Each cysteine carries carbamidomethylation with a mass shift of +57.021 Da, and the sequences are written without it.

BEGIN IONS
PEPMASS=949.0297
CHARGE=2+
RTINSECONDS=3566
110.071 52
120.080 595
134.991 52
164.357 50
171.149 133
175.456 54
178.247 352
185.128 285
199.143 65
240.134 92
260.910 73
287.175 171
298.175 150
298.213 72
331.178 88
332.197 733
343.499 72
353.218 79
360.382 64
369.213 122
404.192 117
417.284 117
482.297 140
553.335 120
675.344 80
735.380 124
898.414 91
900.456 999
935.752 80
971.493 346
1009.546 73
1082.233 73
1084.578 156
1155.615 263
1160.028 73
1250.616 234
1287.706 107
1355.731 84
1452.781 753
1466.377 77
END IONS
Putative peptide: LAFLPSLALAPQGTITHF 99%
Molecular formula: C91H141N21O23
Precursor error: -3.2 ppm
Intensity explained: 69%
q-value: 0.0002
Measured neutral mass: 1896.045 Da
Specificity: one end was not made by the enzyme
Fragment assignments: Imm-H = 110.071, Imm-F = 120.080, b2 = 185.128, internal-LPS = 298.175, internal-LAL = 298.213, b3 = 332.197, internal-ALAP = 353.218, internal-PSLA = 369.213, y3 = 404.192, internal-PSLAL = 482.297, internal-PSLALA = 553.335, y6 = 675.344, y8 = 900.456, y9 = 971.493, y10 = 1084.578, y11 = 1155.615, y13 = 1355.731, y14 = 1452.781

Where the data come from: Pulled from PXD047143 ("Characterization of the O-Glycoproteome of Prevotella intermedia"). The analysed material came from Prevotella intermedia ATCC 25611 = DSM 20706. Experimental condition: strain: ATCC 25611. Proteins were cut into peptides with trypsin. The mass spectrometer used for acquisition was Orbitrap Fusion Lumos.